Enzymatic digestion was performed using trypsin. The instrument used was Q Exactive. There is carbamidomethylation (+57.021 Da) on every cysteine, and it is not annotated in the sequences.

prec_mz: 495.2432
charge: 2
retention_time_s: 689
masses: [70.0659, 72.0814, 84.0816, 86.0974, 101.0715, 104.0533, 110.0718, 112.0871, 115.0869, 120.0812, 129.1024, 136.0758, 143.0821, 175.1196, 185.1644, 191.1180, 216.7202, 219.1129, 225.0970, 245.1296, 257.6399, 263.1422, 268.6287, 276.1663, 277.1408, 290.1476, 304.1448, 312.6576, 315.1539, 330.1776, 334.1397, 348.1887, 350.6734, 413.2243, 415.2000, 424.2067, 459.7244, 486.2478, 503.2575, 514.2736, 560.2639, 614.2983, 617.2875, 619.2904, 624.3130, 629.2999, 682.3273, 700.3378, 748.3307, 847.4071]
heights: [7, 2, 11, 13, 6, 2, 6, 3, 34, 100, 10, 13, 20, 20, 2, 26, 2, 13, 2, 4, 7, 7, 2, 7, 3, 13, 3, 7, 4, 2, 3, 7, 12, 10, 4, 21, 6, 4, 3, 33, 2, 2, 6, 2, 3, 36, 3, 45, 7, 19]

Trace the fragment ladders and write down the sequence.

A precursor at m/z 495.2432 with charge 2+ means a neutral mass of 988.472 Da.

y ions: C-terminus first, starting mass water plus a proton (19.018):
y1 175.1196: +156.1018 = R
y2 276.1663: +101.0467 = T
y3 413.2243: +137.0580 = H
y4 514.2736: +101.0493 = T
y5 629.2999: +115.0263 = D
y6 700.3378: +71.0379 = A
y7 847.4071: +147.0693 = F
MH+ - last y ion: 142.07 = a gap consistent with A + A

b ions, from the N-terminus, starting at a proton (1.007):
b2 143.0821: +142.0748 = a gap consistent with A + A
b3 290.1476: +147.0655 = F

These singly charged ions give only part of the sequence: {142.0748}FADTHTR.

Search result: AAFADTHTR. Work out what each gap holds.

142.0748: AA, 142.074 by calculation
Calculated mass 988.473 Da; observed 988.472 Da.

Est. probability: 0.99
What each peak is:
* 175.1196 = y1 +R
* 276.1663 = y2 +T
* 413.2243 = y3 +H
* 514.2736 = y4 +T
* 257.6399 = y4++
* 629.2999 = y5 +D
* 315.1539 = y5++
* 700.3378 = y6 +A
* 350.6734 = y6++
* 847.4071 = y7 +F
* 424.2067 = y7++
* 459.7244 = y8++ +A
* 143.0821 = b2 +AA
* 290.1476 = b3 +F
* 682.3273 = y6-H2O
* 415.2000 = y7-H2O++
* 115.0869 = a2
* 191.1180 = internal AF-CO
* 219.1129 = internal AF
* 334.1397 = internal FAD
* 110.0718 = imm H
* 112.0871 = imm R-NH3
* 120.0812 = imm F